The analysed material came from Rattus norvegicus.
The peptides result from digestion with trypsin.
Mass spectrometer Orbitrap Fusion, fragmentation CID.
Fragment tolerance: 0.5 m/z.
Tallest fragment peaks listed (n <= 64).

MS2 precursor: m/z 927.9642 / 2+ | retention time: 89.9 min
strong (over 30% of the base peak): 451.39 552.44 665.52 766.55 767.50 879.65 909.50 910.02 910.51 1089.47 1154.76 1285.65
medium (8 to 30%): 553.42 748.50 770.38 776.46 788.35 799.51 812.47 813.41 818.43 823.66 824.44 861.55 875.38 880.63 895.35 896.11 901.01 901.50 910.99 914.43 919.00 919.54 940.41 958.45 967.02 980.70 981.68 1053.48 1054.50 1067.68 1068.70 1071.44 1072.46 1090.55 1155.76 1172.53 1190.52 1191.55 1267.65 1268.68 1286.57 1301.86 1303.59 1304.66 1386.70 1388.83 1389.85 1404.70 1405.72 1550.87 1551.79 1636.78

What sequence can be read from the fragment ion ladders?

In neutral form, the 2+ precursor at m/z 927.9642 has a mass of 1853.914 Da.

y series, reading in from the C-terminus, initial value water plus a proton (19.018):
y1 451.39: +432.37 = K(+304.21)
y2 552.44: +101.05 = T
y3 665.52: +113.08 = L/I
y4 766.55: +101.03 = T
y5 879.65: +113.10 = L/I
y6 980.70: +101.05 = T
y7 1067.68: +86.98 = S
y8 1154.76: +87.08 = S
y9 1301.86: +147.10 = maybe F, or M(+15.99)
y10 1388.83: +86.97 = S
Delta (MH+ - last y): 466.09 = residues not identified by this step

b ions: N-terminus first, starting mass one proton (1.007):
b? 788.35: +787.34 = residues not identified by this step
b? 875.38: +87.03 = S
b? 1089.47: +214.09 = a gap that could be D + V, or L/I + T
b? 1190.52: +101.05 = T
b? 1303.59: +113.07 = L/I
b? 1404.70: +101.11 = T
From the last b ion to the whole peptide (MH+ - H2O): 432.21 = K(+304.21)

These steps get as far as [466.09 Da]S[147.10 Da]SSTLTLTK[iTRAQ8plex], leaving the gaps open. Mass does not tell L from I, so L stands for either.

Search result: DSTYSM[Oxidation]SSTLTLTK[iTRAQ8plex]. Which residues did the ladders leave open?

466.09: DSTY, 466.170 by calculation
147.10: M[Oxidation], 147.035 by calculation
Its calculated mass is 1853.924 Da, and the precursor gives 1853.914.

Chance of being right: 0.99
Peak assignments: y1 (451.39); y2 (552.44); y2 M+1 (553.42); y3 (665.52); y4-H2O (748.50); y4 (766.55); y4 M+1 (767.50); b7-H2O (770.38); y11++ (776.46); b7 (788.35); y5-H2O or y13-H2O++ (861.55); b8 (875.38); y5 (879.65); y5 M+1 (880.63); prec-H2O++ (919.00); b9-H2O (958.45); y6 (980.70); y6 M+1 (981.68); y7 (1067.68); y7 M+1 (1068.70); b10-H2O (1071.44); b10-H2O M+1 (1072.46); b10 (1089.47); b10 M+1 (1090.55); y8 (1154.76); y8 M+1 (1155.76); b11-H2O (1172.53); b11 (1190.52); b11 M+1 (1191.55); b12-H2O (1285.65); b12-H2O M+1 (1286.57); y9 (1301.86); b12 (1303.59); b12 M+1 (1304.66); b13-H2O (1386.70); y10 (1388.83); y10 M+1 (1389.85); b13 (1404.70); b13 M+1 (1405.72)